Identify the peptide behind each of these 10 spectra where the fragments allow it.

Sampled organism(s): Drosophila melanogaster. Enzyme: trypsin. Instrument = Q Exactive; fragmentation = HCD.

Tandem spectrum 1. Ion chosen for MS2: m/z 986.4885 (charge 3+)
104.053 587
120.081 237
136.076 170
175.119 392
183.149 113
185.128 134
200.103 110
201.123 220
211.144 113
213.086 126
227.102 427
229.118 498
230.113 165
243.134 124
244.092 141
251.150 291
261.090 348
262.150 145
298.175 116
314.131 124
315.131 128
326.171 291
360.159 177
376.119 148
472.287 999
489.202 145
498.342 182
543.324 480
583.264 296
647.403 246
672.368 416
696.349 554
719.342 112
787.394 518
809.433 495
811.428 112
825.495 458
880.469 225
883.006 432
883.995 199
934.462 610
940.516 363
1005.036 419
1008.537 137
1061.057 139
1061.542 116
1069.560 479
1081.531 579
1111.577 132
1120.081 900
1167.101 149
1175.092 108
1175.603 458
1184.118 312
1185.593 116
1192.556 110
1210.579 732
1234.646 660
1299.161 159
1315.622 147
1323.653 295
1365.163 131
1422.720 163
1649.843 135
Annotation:
y_1	175.12
y_4	498.34
y_11²⁺	647.40
y_14²⁺	825.50
y_15²⁺	883.01
y_16²⁺	940.52
y_17²⁺	1005.04
y_18²⁺	1069.56
y_19²⁺	1120.08
y_20²⁺	1184.12
y_21²⁺	1234.65
y_22²⁺	1299.16
b_2	229.12
b_3	360.16
b_4	489.20
y_18-NH3²⁺	1061.06
y_19-NH3²⁺	1111.58
y_20-H2O²⁺	1175.09
y_20-NH3²⁺	1175.60
a_2	201.12
int. DME	376.12
immonium M	104.05
Candidates:
1) LDMETQTEEDDLNEIRNEVLAPLLR selected as M+1 [firm, 99%]

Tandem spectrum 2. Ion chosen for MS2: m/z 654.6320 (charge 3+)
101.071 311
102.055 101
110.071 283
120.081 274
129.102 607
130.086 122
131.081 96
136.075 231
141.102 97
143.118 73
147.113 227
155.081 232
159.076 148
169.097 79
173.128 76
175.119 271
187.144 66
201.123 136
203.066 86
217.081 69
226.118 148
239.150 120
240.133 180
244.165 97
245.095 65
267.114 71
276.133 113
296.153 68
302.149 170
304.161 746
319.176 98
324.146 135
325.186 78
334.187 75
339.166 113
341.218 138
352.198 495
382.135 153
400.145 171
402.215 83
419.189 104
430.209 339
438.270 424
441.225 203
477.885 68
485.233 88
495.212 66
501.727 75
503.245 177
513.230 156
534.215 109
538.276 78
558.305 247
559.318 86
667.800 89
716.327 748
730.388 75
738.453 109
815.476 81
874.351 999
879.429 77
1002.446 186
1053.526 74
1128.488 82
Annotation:
y_1	175.12
y_2	304.16
y_3	419.19
y_4	534.22
y_7	874.35
y_8	1002.45
y_8²⁺	501.73
y_11²⁺	667.80
y_12²⁺	716.33
b_2	203.07
b_5-H2O	400.15
b_6-H2O	513.23
int. PGF	302.15
int. GLPG	325.19
int. PGFQ	430.21
int. PGFQK	558.31
immonium Q	101.07
immonium E	102.06
immonium F	120.08
Candidates:
1) SN(deam)GTGLPGFQKPQDDDER [good, 90%]

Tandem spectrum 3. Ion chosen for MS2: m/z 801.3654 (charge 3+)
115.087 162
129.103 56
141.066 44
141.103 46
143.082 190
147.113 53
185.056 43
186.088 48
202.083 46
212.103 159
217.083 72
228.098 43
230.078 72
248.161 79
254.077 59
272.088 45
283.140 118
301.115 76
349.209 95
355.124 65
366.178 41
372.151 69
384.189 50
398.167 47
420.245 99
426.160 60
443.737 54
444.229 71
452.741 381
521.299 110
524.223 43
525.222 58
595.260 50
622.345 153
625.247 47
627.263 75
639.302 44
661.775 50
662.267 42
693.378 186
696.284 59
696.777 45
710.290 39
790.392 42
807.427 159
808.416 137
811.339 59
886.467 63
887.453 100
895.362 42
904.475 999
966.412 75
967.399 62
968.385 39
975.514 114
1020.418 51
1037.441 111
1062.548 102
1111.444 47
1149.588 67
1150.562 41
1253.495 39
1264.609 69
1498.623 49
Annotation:
y_1	147.11
y_2	248.16
y_3	349.21
y_4	420.25
y_5	521.30
y_6	622.35
y_7	693.38
y_8	807.43
y_9	904.48
y_9²⁺	452.74
y_10	975.51
y_11	1062.55
y_12	1149.59
y_13	1264.61
b_2	143.08
b_4	372.15
b_11	966.41
b_12	1037.44
b_14²⁺	627.26
b_17	1498.62
y_1-H2O	129.10
y_8-NH3	790.39
y_9-H2O	886.47
y_9-NH3	887.45
y_9-H2O²⁺	443.74
y_9-NH3²⁺	444.23
b_4-NH3	355.12
b_5-NH3	426.16
b_12-NH3	1020.42
b_15-H2O²⁺	661.78
b_15-NH3²⁺	662.27
a_2	115.09
int. NA	186.09
int. SN	202.08
int. PN	212.10
int. TD	217.08
int. N(deam)N	230.08
int. APN	283.14
int. AN(deam)N	301.12
int. PNAT	384.19
Candidates:
1) AAN(deam)NAAGHGSNATDSSAPNATTATTK [tentative, 60%]
2) AANN(deam)AAGHGSNATDSSAPNATTATTK [speculative, 35%]

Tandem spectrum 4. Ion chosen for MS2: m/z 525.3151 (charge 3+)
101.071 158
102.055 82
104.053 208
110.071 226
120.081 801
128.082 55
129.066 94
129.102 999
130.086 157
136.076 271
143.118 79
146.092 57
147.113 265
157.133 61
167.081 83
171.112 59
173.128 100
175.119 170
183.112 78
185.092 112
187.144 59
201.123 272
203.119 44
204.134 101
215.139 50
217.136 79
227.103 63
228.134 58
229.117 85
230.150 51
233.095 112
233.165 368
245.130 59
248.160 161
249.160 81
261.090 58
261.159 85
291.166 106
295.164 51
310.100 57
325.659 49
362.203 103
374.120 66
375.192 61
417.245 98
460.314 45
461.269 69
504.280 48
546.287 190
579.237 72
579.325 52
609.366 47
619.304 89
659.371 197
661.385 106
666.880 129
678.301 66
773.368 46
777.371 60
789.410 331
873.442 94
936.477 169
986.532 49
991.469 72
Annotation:
y_1	147.11
y_2	248.16
y_4	460.31
y_10²⁺	609.37
y_11²⁺	666.88
y_1-H2O	129.10
y_1-NH3	130.09
y_2-H2O	230.15
immonium Y	136.08
Candidates:
1) LKDLYIRPN(deam)IVTK [good, 85%]

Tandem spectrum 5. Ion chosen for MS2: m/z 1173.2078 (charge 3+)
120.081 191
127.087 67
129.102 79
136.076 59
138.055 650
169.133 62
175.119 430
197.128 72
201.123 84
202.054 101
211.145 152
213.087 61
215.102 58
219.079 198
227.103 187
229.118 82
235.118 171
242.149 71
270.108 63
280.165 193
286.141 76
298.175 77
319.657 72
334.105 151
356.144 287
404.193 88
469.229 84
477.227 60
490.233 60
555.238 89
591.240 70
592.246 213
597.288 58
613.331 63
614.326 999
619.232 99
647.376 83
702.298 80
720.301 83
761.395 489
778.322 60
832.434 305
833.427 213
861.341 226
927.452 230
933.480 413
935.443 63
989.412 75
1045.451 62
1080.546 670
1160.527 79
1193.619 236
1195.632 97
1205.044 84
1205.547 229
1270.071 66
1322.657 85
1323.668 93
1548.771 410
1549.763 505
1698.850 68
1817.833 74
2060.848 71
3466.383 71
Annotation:
y_1	175.12
y_3	404.19
y_5	614.33
y_6	761.40
y_7	832.43
y_8	933.48
y_9	1080.55
y_10	1193.62
y_11	1322.66
y_13	1548.77
y_22²⁺	1205.04
b_2	219.08
b_3	334.11
b_6	619.23
b_12	1205.55
b_3-CH4SO	270.11
b_6-CH4SO	555.24
a_6	591.24
int. PI	211.15
int. PD	213.09
int. PE	227.10
int. PH	235.12
int. LGA	242.15
int. N(deam)GL	286.14
int. PEE	356.14
int. PEEI	469.23
int. PHNAGD	592.25
immonium F	120.08
y_11 13C	1323.67
y_13 13C	1549.76
Candidates:
1) AM(ox)DN(deam)GLFTLGAPHNAGDGPDPEEIFTAFPINDR selected as M+1 [fair, 80%]
2) AM(ox)DNGLFTLGAPHN(deam)AGDGPDPEEIFTAFPINDR selected as M+1 [speculative, 10%]

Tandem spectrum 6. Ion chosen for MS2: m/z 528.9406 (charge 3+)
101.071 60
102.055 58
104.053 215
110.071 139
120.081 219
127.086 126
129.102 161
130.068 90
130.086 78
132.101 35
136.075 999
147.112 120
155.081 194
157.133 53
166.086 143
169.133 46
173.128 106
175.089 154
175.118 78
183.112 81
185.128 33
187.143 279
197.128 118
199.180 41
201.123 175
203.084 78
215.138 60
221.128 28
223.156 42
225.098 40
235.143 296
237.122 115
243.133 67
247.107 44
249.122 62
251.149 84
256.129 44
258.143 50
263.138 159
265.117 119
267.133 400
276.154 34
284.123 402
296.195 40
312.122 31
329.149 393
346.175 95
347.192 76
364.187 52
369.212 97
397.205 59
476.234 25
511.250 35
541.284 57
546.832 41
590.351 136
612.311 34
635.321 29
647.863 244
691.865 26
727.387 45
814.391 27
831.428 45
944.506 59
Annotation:
y_1	147.11
y_2	276.15
y_3	347.19
y_4	476.23
y_8	944.51
y_9²⁺	541.28
y_11²⁺	635.32
y_12²⁺	691.87
y_13²⁺	727.39
b_2	203.08
y_1-H2O	129.10
y_1-NH3	130.09
y_2-H2O	258.14
y_2-NH3²⁺	130.07
y_7-NH3	814.39
a_2	175.09
immonium Q	101.07
immonium E	102.06
immonium M	104.05
immonium H	110.07
Candidates:
1) MALTSHLQNIEAEK [firm, 99%]

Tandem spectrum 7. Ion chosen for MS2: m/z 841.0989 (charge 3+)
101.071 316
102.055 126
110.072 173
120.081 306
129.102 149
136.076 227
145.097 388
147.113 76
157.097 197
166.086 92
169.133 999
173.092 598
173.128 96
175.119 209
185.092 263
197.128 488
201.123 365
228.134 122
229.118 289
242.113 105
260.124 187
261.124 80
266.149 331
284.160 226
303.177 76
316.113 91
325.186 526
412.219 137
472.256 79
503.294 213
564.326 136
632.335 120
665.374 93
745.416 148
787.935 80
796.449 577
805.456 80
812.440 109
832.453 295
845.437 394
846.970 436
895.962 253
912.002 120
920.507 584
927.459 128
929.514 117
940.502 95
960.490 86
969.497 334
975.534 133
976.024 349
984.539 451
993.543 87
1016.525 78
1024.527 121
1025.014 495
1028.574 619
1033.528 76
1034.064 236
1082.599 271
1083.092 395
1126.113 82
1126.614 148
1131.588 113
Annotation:
y_1	175.12
y_3	303.18
y_5	503.29
y_6	632.34
y_7	745.42
y_8	832.45
y_10	1028.57
y_16²⁺	895.96
y_17²⁺	969.50
y_18²⁺	1033.53
y_20²⁺	1131.59
b_2	173.09
b_3	260.12
y_16-H3PO4²⁺	846.97
y_17-H3PO4²⁺	920.51
y_17-H2O²⁺	960.49
y_18-H3PO4²⁺	984.54
y_18-H2O²⁺	1024.53
y_18-NH3²⁺	1025.01
y_19-H3PO4²⁺	1034.06
y_20-H3PO4²⁺	1082.60
y_21-H3PO4²⁺	1126.11
b_3-H2O	242.11
a_2	145.10
int. SP-CO	157.10
int. PV-CO	169.13
int. SL-CO	173.13
int. SP	185.09
int. PV	197.13
int. SL	201.12
int. VQ	228.13
int. SPV-H2O	266.15
int. SPV	284.16
int. PVQ	325.19
int. SPVQ	412.22
int. PVQF	472.26
immonium Q	101.07
immonium E	102.06
immonium F	120.08
y_20-H3PO4²⁺ 13C	1083.09
y_21-H3PO4²⁺ 13C	1126.61
Candidates:
1) TASPVQFTPQRIS(ph)PVSLESLGAR [good, 95%]

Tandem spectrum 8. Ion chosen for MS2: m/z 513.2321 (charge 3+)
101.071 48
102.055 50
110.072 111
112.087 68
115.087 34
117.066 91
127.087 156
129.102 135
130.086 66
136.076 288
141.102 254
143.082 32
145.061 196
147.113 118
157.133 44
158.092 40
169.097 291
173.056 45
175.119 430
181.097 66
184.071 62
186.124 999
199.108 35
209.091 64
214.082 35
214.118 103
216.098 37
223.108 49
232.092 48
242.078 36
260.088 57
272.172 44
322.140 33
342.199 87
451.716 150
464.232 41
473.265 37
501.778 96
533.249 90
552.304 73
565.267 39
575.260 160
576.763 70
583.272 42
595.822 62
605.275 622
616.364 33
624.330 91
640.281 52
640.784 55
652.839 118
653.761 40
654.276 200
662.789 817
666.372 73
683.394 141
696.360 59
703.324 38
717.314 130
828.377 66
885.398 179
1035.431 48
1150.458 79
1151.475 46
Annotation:
y_1	175.12
y_5	575.26
y_9²⁺	451.72
y_10²⁺	533.25
y_11²⁺	576.76
y_12²⁺	605.28
y_13²⁺	662.79
b_2	214.12
y_1-NH3	158.09
y_8-NH3	828.38
y_9-NH3	885.40
y_13-NH3²⁺	654.28
y_14-H2O²⁺	703.32
a_2	186.12
int. GS-CO	117.07
int. GS	145.06
int. N(deam)G	173.06
int. N(deam)GS-H2O	242.08
int. N(deam)GS	260.09
immonium R-NH3	112.09
immonium Y	136.08
Candidates:
1) NVN(deam)GSYGGGRPMGDR [firm, 99%]

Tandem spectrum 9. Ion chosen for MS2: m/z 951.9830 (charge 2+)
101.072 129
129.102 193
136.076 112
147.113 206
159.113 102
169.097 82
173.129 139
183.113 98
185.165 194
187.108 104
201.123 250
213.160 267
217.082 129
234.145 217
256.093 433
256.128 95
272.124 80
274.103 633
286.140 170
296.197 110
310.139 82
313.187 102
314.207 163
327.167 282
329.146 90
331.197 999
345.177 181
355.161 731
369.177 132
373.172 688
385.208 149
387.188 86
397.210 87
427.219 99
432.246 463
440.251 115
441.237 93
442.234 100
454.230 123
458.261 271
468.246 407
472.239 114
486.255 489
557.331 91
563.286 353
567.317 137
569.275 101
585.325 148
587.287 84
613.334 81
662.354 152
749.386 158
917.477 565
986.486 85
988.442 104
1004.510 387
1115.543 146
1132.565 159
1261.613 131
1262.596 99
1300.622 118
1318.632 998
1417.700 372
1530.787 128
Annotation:
y_1	147.11
y_2	234.15
y_3	331.20
y_4	432.25
y_5	563.29
y_6	662.35
y_7	749.39
y_9	917.48
y_10	1004.51
y_11	1132.57
y_12	1261.61
y_13	1318.63
y_14	1417.70
y_15	1530.79
b_3	274.10
b_4	373.17
b_5	486.26
b_6	585.33
b_10	986.49
y_1-H2O	129.10
y_3-H2O	313.19
y_11-NH3	1115.54
y_13-H2O	1300.62
b_3-H2O	256.09
b_4-H2O	355.16
b_5-H2O	468.25
b_6-H2O	567.32
a_4	345.18
a_5	458.26
a_6	557.33
int. SV-CO	159.11
int. PA	169.10
int. TV-CO	173.13
int. TV-H2O	183.11
int. VL-CO	185.17
int. SV	187.11
int. TV	201.12
int. VL	213.16
int. DT	217.08
int. SPA	256.13
int. VGE	286.14
int. TVL-H2O	296.20
int. TVL	314.21
int. PASVMT	587.29
immonium Q	101.07
Candidates:
1) GDTVLVGEQSPASVMTPSK [good, 90%]

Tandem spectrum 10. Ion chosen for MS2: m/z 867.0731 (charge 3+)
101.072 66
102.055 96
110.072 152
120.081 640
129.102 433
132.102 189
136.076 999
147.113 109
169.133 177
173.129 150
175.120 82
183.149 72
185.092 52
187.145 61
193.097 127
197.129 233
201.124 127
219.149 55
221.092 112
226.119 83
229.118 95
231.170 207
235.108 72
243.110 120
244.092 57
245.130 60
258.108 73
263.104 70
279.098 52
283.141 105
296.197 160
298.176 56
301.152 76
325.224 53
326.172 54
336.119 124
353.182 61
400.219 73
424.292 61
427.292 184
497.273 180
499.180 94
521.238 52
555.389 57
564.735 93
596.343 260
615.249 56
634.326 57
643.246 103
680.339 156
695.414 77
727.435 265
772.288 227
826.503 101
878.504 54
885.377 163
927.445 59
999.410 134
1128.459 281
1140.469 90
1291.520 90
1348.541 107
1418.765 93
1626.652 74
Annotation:
y_1	132.10
y_2	231.17
y_4	427.29
y_5	555.39
y_7	727.44
y_8	826.50
b_5	643.25
b_6	772.29
b_7	885.38
b_8	999.41
b_9	1128.46
b_9²⁺	564.74
b_10	1291.52
b_11	1348.54
b_13	1626.65
a_5	615.25
int. PV-CO	169.13
int. YG-CO	193.10
int. PV	197.13
int. YG	221.09
int. DF-CO	235.11
int. NE	244.09
int. DF	263.10
int. YD	279.10
int. PVV	296.20
int. GDK	301.15
int. KPV	325.22
int. GYD	336.12
int. VGDK	400.22
int. KPVV	424.29
int. YGYD	499.18
immonium Q	101.07
immonium E	102.06
immonium H	110.07
immonium F	120.08
immonium Y	136.08
Candidates:
1) DDFQHELNEYGYDFVGDKPVVL [firm, 99%]